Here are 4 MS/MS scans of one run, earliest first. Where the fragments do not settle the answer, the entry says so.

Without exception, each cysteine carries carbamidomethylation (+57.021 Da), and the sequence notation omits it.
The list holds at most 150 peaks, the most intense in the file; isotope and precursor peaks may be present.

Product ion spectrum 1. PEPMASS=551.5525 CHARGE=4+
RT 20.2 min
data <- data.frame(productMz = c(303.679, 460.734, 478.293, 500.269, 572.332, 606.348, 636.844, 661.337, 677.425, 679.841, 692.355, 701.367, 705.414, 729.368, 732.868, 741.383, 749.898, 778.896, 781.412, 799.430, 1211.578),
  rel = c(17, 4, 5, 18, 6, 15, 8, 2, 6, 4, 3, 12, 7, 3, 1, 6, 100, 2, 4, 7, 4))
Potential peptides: unidentified

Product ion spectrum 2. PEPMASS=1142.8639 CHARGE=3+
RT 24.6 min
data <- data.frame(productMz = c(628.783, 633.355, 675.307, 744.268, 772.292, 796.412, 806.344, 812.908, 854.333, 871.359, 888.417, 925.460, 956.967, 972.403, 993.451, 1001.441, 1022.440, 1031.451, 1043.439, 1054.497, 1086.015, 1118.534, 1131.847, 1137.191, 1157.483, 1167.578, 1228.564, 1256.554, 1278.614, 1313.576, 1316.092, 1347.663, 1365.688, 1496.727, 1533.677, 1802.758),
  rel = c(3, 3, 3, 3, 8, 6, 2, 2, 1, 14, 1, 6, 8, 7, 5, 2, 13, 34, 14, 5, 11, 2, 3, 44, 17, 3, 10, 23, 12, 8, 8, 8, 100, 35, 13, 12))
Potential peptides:
- M[+15.9949]VGE[-18.0106]NNEVTANVGGGSSSNKMPTLEEYGTNLTK (low)
- M[+15.9949]VGENNE[-18.0106]VTANVGGGSSSNKMPTLEEYGTNLTK (low)
Too few site-determining ions to place the modification firmly.
Annotation, assuming the first: 633.355 y6 | 796.412 y7 | 925.460 y8 | 1054.497 y9 | 1167.578 y10 | 1365.688 y12 | 1496.727 y13 | 812.908 y14++ | 956.967 y17++ | 1086.015 y21++ | 1278.614 y25++ | 772.292 b7 | 871.359 b8 | 972.403 b9 | 1043.439 b10 | 1157.483 b11 | 1256.554 b12 | 1313.576 b13 | 1802.758 b19 | 1031.451 b21++ | 1316.092 b26++ | 1533.677 b30++ | 854.333 b8-NH3 | 1022.440 b21-H2O++ | 1228.564 a12 | 1137.191 prec-NH3+++

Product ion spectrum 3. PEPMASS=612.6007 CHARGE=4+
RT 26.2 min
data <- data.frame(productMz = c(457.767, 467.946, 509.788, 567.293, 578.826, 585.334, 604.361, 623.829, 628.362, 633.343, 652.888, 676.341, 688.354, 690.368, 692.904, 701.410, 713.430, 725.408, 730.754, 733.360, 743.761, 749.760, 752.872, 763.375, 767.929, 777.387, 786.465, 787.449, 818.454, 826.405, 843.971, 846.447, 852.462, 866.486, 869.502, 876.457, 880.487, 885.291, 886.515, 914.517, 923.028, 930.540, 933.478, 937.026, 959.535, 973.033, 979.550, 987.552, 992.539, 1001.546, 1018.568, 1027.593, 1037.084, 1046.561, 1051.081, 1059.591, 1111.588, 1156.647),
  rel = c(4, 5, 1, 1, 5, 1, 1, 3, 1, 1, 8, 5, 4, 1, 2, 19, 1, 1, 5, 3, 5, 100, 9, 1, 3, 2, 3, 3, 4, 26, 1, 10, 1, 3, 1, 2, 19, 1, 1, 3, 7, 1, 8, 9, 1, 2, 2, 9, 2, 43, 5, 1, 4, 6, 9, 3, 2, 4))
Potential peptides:
- SIGSFRLDGIPPAPR[+14.0157]GVPQIEVK (low)
- SLGSFRLDGIPPAPR[+14.0157]GVPQIEVK (low)
The I/L forms fit the peaks equally well.
Annotation, assuming the first: 713.430 y6 | 869.502 y8 | 604.361 y11++ | 652.888 y12++ | 701.410 y13++ | 467.946 y13+++ | 786.465 y15++ | 843.971 y16++ | 730.754 y20+++ | 749.760 y21+++ | 787.449 y22+++ | 876.457 b8 | 933.478 b9 | 1046.561 b10 | 818.454 b16++ | 1037.084 b20++ | 692.904 y13-NH3++ | 1018.568 a10

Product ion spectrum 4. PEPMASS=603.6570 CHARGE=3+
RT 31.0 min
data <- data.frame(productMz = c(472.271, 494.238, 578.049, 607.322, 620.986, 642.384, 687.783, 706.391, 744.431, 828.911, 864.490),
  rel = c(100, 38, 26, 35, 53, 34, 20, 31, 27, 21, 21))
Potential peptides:
- DIQHIVSSWTGIPVEK (fairly high)
Annotation: 642.384 y6 | 494.238 b4 | 607.322 b5 | 706.391 b6

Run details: The sample is from Arabidopsis thaliana. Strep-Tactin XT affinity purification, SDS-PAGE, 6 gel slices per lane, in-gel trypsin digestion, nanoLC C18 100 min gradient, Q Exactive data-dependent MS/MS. Conditions of this sample: material: rosette leaf, StrepTactin affinity eluate. Enzyme used for proteolysis: trypsin. Data were collected on Q Exactive.